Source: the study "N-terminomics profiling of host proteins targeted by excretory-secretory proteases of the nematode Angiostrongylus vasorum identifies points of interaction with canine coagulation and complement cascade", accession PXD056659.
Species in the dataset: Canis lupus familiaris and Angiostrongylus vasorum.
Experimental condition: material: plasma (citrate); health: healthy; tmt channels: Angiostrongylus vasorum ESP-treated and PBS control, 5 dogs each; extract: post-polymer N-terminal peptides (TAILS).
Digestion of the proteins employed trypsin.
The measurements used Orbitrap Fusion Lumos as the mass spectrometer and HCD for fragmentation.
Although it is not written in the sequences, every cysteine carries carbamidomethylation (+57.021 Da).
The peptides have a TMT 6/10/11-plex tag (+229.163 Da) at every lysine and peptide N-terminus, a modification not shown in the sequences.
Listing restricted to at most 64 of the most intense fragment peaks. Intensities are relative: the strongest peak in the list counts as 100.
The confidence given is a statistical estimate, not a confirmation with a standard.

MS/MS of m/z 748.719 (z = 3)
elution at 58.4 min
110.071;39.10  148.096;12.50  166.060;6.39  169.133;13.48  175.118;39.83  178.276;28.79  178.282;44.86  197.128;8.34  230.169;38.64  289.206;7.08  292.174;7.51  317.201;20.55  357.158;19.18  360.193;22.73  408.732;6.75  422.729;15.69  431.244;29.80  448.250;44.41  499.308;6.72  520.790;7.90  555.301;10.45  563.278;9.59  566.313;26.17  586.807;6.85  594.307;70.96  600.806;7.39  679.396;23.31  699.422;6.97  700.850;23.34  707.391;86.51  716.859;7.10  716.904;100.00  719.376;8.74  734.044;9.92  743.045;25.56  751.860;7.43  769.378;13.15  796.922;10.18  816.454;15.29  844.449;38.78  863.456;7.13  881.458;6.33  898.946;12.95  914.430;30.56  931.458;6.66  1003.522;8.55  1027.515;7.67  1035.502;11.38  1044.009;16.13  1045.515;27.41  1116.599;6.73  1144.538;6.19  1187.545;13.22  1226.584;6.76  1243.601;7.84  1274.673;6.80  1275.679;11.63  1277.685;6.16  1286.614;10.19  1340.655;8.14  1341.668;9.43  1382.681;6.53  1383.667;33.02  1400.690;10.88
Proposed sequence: SNYIHPVCLPDRDTATR
Estimated probability: 99%
Modified residues: only the fixed ones | Molecular formula: C93[13C]4H155N28[15N]O30S | Calculated mass: 2243.1320 Da | Bond coverage: 12 of 16 | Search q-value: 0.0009 | Source protein: Prothrombin (F2, A0A8C0PX10)
Fragment ions:
110.071;39.10(imm. H)  148.096;12.50(?)  166.060;6.39(?)  169.133;13.48(int PV-CO)  175.118;39.83(y1)  178.276;28.79(?)  178.282;44.86(?)  197.128;8.34(int PV)  230.169;38.64(intact tag)  289.206;7.08(a1)  292.174;7.51(?)  317.201;20.55(b1)  357.158;19.18(int PVC)  360.193;22.73(y6++)  408.732;6.75(?)  422.729;15.69(b5++)  431.244;29.80(b2)  448.250;44.41(y4)  499.308;6.72(?)  520.790;7.90(b7++)  555.301;10.45(?)  563.278;9.59(y5)  566.313;26.17(a3)  586.807;6.85(?)  594.307;70.96(b3)  600.806;7.39(b8++)  679.396;23.31(a4)  699.422;6.97(?)  700.850;23.34(y12++)  707.391;86.51(b4)  716.859;7.10(?)  716.904;100.00(?)  719.376;8.74(y6)  734.044;9.92(?)  743.045;25.56(precursor-NH3+++)  751.860;7.43(?)  769.378;13.15(y13++)  796.922;10.18(?)  816.454;15.29(a5)  844.449;38.78(b5)  863.456;7.13(?)  881.458;6.33(?)  898.946;12.95(b13++)  914.430;30.56(y8-NH3)  931.458;6.66(y8)  1003.522;8.55(?)  1027.515;7.67(y9-NH3)  1035.502;11.38(?)  1044.009;16.13(?)  1045.515;27.41(?)  1116.599;6.73(?)  1144.538;6.19(?)  1187.545;13.22(y10-NH3)  1226.584;6.76(?)  1243.601;7.84(?)  1274.673;6.80(?)  1275.679;11.63(?)  1277.685;6.16(?)  1286.614;10.19(y11-NH3)  1340.655;8.14(?)  1341.668;9.43(?)  1382.681;6.53(y12-H2O)  1383.667;33.02(y12-NH3)  1400.690;10.88(y12)